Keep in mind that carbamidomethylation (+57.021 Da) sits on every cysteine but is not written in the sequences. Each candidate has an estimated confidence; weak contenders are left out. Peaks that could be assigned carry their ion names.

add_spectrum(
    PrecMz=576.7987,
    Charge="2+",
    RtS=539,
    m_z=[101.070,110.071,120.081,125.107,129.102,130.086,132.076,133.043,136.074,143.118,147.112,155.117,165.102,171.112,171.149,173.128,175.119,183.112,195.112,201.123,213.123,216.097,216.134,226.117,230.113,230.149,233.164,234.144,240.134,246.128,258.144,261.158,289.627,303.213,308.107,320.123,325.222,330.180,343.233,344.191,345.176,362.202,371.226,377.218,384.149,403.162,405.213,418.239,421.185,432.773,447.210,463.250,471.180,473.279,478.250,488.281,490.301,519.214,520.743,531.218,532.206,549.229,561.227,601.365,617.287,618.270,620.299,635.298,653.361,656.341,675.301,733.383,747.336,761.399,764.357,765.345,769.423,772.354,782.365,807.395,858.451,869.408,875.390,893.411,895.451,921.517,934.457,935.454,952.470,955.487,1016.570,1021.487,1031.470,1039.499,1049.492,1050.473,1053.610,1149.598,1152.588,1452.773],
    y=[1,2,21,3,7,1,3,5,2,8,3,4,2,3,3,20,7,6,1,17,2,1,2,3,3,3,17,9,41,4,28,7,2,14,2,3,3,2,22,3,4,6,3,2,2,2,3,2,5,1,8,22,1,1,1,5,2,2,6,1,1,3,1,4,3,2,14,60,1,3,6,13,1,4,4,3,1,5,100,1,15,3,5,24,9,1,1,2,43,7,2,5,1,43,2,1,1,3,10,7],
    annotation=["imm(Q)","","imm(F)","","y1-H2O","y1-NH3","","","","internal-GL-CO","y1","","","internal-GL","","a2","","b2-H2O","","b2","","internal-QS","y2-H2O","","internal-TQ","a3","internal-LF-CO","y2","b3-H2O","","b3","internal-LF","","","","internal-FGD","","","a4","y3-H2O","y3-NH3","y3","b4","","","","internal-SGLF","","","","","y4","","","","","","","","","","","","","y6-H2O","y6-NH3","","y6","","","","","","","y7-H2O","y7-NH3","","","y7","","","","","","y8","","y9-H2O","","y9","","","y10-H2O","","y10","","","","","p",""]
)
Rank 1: LSGLFGDTQSK
ID confidence: 99%
Error: +0.5 ppm | Explained intensity: 70% | Bonds covered: 9 of 10 | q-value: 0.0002 | Neutral mass: 1151.583 Da | Order not shown by the fragments: G6-D7

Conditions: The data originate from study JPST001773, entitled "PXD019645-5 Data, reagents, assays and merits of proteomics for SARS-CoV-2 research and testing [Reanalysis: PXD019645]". Digestion of the proteins employed trypsin. Measurements were performed with Orbitrap Fusion Lumos as the instrument.